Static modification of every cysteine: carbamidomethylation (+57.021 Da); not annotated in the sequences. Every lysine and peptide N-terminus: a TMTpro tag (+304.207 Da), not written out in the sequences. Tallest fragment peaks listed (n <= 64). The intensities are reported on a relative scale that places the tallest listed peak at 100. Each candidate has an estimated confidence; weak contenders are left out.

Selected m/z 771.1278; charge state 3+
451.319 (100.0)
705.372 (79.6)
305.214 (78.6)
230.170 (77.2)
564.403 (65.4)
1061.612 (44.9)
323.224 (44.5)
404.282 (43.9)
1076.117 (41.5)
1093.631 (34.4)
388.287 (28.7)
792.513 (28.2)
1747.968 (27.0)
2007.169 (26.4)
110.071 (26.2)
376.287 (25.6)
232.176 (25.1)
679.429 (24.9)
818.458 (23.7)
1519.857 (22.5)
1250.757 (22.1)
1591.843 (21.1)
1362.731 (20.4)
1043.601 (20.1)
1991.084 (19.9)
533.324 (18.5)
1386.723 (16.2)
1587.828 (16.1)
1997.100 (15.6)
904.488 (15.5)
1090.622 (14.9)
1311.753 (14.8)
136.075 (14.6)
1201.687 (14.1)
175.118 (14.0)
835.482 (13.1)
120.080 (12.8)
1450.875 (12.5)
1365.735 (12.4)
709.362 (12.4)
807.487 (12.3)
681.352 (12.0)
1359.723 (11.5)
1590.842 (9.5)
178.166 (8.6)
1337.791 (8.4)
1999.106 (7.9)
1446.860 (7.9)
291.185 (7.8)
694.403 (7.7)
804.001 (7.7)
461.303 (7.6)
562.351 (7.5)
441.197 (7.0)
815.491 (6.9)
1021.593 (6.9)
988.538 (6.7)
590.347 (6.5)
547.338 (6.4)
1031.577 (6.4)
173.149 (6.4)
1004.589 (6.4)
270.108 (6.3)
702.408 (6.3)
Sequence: VEGDLKGPDIDIK, 99%
Elemental formula: C85[13C]21H178N18[15N]6O31
Calculated mass: 2310.3616 Da
Share of listed intensity explained: 49%
Backbone bonds with an ion: 11 of 12
Protein: AHNAK nucleoprotein (Ahnak, E9Q616)
Protein's organism: Mus musculus
Precursor neutral mass: 2310.362 Da
Order not fixed by the main ion series: P8-D9
Peak assignments: 270.108 -> internal-GPD, 305.214 -> intact tag, 376.287 -> a1, 404.282 -> b1, 441.197 -> internal-PDID, 451.319 -> y1, 533.324 -> b2, 562.351 -> a3, 564.403 -> y2, 590.347 -> b3, 679.429 -> y3, 694.403 -> b8-17(2+), 702.408 -> internal-KGPD, 705.372 -> b4, 792.513 -> y4, 804.001 -> y9(2+), 818.458 -> b5, 1004.589 -> y6, 1043.601 -> y7-18, 1061.612 -> y7, 1250.757 -> b6, 1519.857 -> b9, 1747.968 -> b11

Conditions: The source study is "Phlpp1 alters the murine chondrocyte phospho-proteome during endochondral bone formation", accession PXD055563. Taxon: Mus musculus. Proteolysis was carried out with trypsin. Data were collected on Orbitrap Fusion Lumos.